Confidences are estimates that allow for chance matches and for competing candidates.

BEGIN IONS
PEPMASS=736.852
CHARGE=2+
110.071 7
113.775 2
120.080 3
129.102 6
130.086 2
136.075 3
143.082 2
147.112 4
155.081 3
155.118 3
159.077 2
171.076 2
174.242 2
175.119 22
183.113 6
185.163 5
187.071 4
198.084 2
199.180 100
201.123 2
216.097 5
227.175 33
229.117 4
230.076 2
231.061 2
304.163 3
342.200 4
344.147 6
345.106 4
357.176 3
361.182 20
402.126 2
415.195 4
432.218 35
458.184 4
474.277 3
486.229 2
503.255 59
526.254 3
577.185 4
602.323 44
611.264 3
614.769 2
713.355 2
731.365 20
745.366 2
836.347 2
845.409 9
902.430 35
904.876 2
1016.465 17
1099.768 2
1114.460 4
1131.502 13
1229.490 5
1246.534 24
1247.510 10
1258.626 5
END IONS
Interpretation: LLDDNGNEVAAGER
Conf.: 99%
Mods: none
Molecular formula: C59H97N19O25
Intensity explained: 84%
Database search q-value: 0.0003
Observed mass: 1471.689 Da
Residues the ladder does not order: none
Explained peaks: 143.082: internal AA, 159.077: internal GE-CO, 175.119: y1, 187.071: internal GE, 199.180: a2, 201.123: internal LD-CO, 227.175: b2, 229.117: internal LD, 230.076: internal DN, 231.061: internal DD, 304.163: y2, 342.200: b3, 344.147: internal LDD, 357.176: y7-H2O^2, 361.182: y3, 402.126: internal DDNG, 415.195: y4-NH3, 432.218: y4, 458.184: internal LDDN, 486.229: y5-NH3, 503.255: y5, 602.323: y6, 611.264: b6-NH3, 614.769: y12-H2O^2, 713.355: y7-H2O, 731.365: y7, 845.409: y8, 902.430: y9, 1016.465: y10, 1114.460: y11-NH3, 1131.502: y11, 1229.490: y12-NH3, 1246.534: y12

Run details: The digestion used trypsin. Instrument: Q Exactive. Multiply charged fragments may be listed at their singly charged m/z, since the data were charge-deconvoluted.